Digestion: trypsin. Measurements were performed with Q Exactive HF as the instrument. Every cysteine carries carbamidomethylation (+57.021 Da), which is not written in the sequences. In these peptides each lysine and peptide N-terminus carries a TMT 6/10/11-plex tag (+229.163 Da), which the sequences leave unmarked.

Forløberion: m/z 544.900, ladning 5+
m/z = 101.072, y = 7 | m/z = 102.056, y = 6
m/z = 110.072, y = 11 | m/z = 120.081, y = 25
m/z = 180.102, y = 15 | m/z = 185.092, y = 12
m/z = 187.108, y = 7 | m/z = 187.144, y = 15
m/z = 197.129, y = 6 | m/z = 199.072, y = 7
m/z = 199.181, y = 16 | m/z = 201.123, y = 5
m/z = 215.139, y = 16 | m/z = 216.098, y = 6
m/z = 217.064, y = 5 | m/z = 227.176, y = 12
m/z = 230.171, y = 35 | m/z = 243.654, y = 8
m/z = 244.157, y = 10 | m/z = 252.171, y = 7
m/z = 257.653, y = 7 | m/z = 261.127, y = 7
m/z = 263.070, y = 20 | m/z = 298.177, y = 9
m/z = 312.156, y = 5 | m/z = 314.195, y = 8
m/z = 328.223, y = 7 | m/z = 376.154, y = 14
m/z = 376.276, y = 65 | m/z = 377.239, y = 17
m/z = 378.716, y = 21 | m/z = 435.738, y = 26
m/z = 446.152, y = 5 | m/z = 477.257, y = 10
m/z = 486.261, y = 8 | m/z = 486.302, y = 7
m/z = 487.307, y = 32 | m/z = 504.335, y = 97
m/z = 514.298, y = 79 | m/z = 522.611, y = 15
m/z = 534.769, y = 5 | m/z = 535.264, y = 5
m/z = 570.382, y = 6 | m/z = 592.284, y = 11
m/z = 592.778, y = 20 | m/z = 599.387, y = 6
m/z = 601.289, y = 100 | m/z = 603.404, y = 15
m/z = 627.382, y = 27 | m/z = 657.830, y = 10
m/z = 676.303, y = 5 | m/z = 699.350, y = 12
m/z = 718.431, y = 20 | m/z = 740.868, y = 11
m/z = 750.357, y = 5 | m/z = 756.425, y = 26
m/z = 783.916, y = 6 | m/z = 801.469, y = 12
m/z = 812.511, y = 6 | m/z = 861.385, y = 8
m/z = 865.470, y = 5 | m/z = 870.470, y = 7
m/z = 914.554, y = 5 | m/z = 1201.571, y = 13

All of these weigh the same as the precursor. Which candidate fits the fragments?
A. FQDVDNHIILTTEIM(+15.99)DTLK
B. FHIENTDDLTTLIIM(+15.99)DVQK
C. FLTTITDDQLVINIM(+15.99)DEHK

Choice B (FHIENTDDLTTLIIM(+15.99)DVQK). The matched b and y ions number 2 for A, 18 for B and 2 for C.

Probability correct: 99%
Peaks accounted for: 101.072 [immonium Q]; 102.056 [immonium E]; 110.072 [immonium H]; 120.081 [immonium F]; 187.144 [int(LT-CO)]; 197.129 [int(LT-H2O)]; 199.181 [int(LI-CO)]; 215.139 [int(LT)]; 216.098 [int(NT)]; 227.176 [int(LI)]; 230.171 [whole tag]; 244.157 [y2-NH3^2+]; 257.653 [b2^2+]; 261.127 [int(IM(+15.99))]; 263.070 [int(M(+15.99)D)]; 314.195 [b3^2+]; 328.223 [int(TLI)]; 376.154 [int(IM(+15.99)D)]; 376.276 [y1]; 377.239 [b1]; 378.716 [b4^2+]; 435.738 [b5^2+]; 446.152 [int(NTDD)]; 477.257 [b6-H2O^2+]; 486.261 [b6^2+]; 486.302 [a2]; 487.307 [y2-NH3]; 504.335 [y2]; 514.298 [b2]; 534.769 [b7-H2O^2+]; 535.264 [b7-NH3^2+]; 592.284 [b8-H2O^2+]; 592.778 [b8-NH3^2+]; 599.387 [a3]; 601.289 [b8^2+]; 603.404 [y3]; 627.382 [b3]; 657.830 [b9^2+]; 699.350 [b10-H2O^2+]; 718.431 [y4]; 756.425 [b4]; 801.469 [y5-CH4SO]; 865.470 [y5]; 870.470 [b5]; 914.554 [y6-CH4SO]; 1201.571 [b8]